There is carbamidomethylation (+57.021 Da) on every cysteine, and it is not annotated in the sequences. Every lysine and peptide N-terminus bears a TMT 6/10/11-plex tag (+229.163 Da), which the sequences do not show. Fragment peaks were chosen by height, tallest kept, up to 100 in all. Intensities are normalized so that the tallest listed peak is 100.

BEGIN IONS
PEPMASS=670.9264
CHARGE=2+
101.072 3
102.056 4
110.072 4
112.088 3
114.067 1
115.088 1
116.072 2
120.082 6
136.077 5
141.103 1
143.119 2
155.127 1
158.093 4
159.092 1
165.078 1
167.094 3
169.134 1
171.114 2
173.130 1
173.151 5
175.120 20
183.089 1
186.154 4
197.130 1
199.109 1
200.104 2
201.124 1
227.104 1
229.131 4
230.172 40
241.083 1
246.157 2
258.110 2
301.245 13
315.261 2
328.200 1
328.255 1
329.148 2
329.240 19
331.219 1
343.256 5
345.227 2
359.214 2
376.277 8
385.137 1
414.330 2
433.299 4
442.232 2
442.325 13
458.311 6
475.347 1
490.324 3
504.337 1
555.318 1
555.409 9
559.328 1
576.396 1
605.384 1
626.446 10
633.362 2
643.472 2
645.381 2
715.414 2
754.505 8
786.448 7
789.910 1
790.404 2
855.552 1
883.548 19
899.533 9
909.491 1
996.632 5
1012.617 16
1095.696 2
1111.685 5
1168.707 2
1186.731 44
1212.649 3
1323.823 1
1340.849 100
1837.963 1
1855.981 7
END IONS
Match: VLLAQEIVAR
Posterior probability: 0.99
Mods: only the fixed ones
Error: -0.6 ppm
Intensity explained: 67%
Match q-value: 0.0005
From protein: Tyrosine--tRNA ligase (tyrS, Q0KED1)
Taxon: Cupriavidus necator
Stretches of unproven order: none
Marked peaks:
- 101.07: immonium Q
- 102.06: immonium E
- 112.09: immonium R-NH3
- 158.09: y1-NH3
- 175.12: y1
- 229.13: y2-NH3
- 230.17: intact tag
- 246.16: y2
- 301.25: a1
- 328.20: y3-NH3
- 329.15: internal-AQE
- 329.24: b1
- 345.23: y3
- 414.33: a2
- 442.23: internal-LAQE
- 442.33: b2
- 458.31: y4
- 555.41: b3
- 626.45: b4
- 715.41: y6
- 754.51: b5
- 786.45: y7
- 855.55: a6
- 883.55: b6
- 899.53: y8
- 996.63: b7
- 1012.62: y9
- 1095.70: b8
- 1340.85: precursor

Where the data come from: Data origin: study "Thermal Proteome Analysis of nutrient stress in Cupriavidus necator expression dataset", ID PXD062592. The sample is from Cupriavidus necator H16. The sample: strain: H16; material: cells. Digestion enzyme: trypsin. The mass spectrometer was Q Exactive. These are deconvoluted peaks, so an ion of higher charge, the precursor included, can appear at its 1+ m/z.